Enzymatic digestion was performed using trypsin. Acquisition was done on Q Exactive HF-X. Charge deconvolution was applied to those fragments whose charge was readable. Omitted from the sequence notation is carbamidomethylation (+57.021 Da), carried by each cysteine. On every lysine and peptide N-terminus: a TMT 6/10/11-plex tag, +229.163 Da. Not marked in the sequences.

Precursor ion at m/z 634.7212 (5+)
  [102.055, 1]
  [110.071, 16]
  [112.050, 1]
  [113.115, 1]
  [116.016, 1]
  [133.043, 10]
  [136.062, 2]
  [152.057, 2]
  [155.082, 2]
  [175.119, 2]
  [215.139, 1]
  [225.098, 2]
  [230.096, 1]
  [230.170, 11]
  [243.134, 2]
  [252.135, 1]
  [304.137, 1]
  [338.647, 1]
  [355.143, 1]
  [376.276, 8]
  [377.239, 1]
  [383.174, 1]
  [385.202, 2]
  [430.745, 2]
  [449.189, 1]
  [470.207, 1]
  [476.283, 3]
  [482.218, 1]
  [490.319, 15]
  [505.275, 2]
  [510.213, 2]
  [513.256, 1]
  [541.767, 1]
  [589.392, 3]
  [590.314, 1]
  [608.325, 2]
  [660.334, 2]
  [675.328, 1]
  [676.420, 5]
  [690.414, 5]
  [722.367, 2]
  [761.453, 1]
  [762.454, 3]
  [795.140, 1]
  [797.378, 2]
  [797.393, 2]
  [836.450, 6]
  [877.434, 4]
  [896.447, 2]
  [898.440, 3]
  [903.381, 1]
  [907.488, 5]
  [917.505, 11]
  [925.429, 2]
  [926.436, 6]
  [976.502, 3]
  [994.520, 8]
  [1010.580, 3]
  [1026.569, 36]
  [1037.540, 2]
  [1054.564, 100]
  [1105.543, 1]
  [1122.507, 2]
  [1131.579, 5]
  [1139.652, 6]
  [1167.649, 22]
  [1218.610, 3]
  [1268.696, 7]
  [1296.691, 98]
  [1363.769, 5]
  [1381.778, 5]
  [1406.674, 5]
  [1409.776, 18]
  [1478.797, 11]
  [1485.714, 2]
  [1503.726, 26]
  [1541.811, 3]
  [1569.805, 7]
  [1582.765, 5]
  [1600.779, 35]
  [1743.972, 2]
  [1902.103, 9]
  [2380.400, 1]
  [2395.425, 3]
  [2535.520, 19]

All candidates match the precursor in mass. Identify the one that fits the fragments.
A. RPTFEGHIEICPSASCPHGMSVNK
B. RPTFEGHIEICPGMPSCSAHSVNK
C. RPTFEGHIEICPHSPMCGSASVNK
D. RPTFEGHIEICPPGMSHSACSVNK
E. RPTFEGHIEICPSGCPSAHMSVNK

Answer: D

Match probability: 99%
Explained peaks:
| m/z | ion |
|---|---|
| 102.055 | immonium E |
| 110.071 | immonium H |
| 133.043 | immonium C(cam) |
| 155.082 | internal PG |
| 215.139 | internal IE-28 |
| 225.098 | internal SH |
| 230.170 | tag ion |
| 243.134 | internal IE |
| 252.135 | internal PPG |
| 355.143 | internal CPP |
| 376.276 | y1 |
| 383.174 | internal PPGM |
| 430.745 | b5^2 |
| 470.207 | internal PPGMS |
| 490.319 | y2 |
| 510.213 | internal PGMSH |
| 589.392 | y3 |
| 675.328 | y10^2 |
| 676.420 | y4 |
| 836.450 | y5 |
| 907.488 | y6 |
| 917.505 | b6 |
| 994.520 | y7 |
| 1026.569 | a7 |
| 1037.540 | b7-17 |
| 1054.564 | b7 |
| 1131.579 | y8 |
| 1139.652 | a8 |
| 1167.649 | b8 |
| 1218.610 | y9 |
| 1268.696 | a9 |
| 1296.691 | b9 |
| 1381.778 | a10 |
| 1406.674 | y11 |
| 1409.776 | b10 |
| 1485.714 | y12-18 |
| 1503.726 | y12 |
| 1541.811 | a11 |
| 1569.805 | b11 |
| 1582.765 | y13-18 |
| 1600.779 | y13 |